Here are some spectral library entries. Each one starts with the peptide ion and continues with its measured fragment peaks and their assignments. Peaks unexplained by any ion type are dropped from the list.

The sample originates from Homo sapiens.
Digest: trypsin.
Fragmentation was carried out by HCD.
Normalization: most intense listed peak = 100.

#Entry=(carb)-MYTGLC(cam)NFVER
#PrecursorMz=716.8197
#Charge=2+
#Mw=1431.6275
# Mass Height Annotation
102.055 4 imm(E)
120.080 14 imm(F)
133.043 4 imm(C(cam))
136.075 36 imm(Y)
147.058 11 a1
158.092 4 y1-NH3
175.119 29 y1
229.118 4 internal VE
265.119 4 internal YT
310.121 100 a2
338.116 10 b2
403.229 6 y3
432.190 4 internal TGLC(cam)
439.162 7 b3
550.296 4 y4
664.341 5 y5
824.371 18 y6
937.458 9 y7
994.475 31 y8
1095.523 50 y9
1258.587 6 y10
Certainty: high, 99%